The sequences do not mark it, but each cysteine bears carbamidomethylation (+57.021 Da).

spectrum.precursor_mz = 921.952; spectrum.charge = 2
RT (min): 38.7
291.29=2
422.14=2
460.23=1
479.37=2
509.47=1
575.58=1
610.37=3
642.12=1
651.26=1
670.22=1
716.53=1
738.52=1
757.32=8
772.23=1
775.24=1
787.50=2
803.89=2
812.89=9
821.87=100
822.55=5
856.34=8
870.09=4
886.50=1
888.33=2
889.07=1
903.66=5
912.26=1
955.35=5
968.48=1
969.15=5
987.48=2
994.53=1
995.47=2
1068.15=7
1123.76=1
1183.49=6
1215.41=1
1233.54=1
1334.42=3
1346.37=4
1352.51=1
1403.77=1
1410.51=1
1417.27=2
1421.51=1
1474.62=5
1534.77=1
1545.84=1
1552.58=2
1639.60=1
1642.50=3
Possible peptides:
- SIPAGAYDLVVM(+15.99)TSMSGK, confident, 99%
PTMs: oxidation on M12; Molecular formula: C79H131N19O27S2; Calculated mass: 1841.8903 Da; Explained intensity: 65%; Cleavages seen: 9 of 17; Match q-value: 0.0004; Organism: Anaerotignum neopropionicum; Observed mass: 1841.889 Da
Fragment ions:
291.29=2 = none
422.14=2 = none
460.23=1 = none
479.37=2 = b(6)-H2O
509.47=1 = none
575.58=1 = none
610.37=3 = y(6)
642.12=1 = none
651.26=1 = none
670.22=1 = none
716.53=1 = none
738.52=1 = none
757.32=8 = none
772.23=1 = none
775.24=1 = none
787.50=2 = none
803.89=2 = none
812.89=9 = y(16)-H2O^2
821.87=100 = y(16)^2
822.55=5 = none
856.34=8 = y(8)
870.09=4 = none
886.50=1 = none
888.33=2 = none
889.07=1 = none
903.66=5 = none
912.26=1 = none
955.35=5 = y(9)
968.48=1 = none
969.15=5 = none
987.48=2 = none
994.53=1 = none
995.47=2 = none
1068.15=7 = none
1123.76=1 = none
1183.49=6 = y(11)
1215.41=1 = none
1233.54=1 = none
1334.42=3 = b(13)
1346.37=4 = y(12)
1352.51=1 = none
1403.77=1 = none
1410.51=1 = none
1417.27=2 = none
1421.51=1 = none
1474.62=5 = y(14)
1534.77=1 = none
1545.84=1 = none
1552.58=2 = b(15)
1639.60=1 = none
1642.50=3 = y(16)

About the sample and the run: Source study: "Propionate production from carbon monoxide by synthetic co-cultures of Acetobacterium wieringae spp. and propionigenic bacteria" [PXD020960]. Species listed for the study: Acetobacterium wieringae and Anaerotignum neopropionicum DSM 3847. Sample conditions: strain: Acetobacterium wieringae strain JM + Anaerotignum neopropionicum DSM 3847; material: cell pellet; treatment: carbon monoxide with 20 mM acetate; medium: basal medium with 1 mM formate, 0.1 g/L yeast extract, 20 mM acetate, CO/N2/CO2 (50:30:20) headspace; time: day 15; extract: SDS lysate, in-gel trypsin digest; fraction: gel slice 1. The peptides result from digestion with trypsin. Spectra were recorded on LTQ Orbitrap using CID fragmentation. MS2 resolution: low (0.5 m/z tolerance).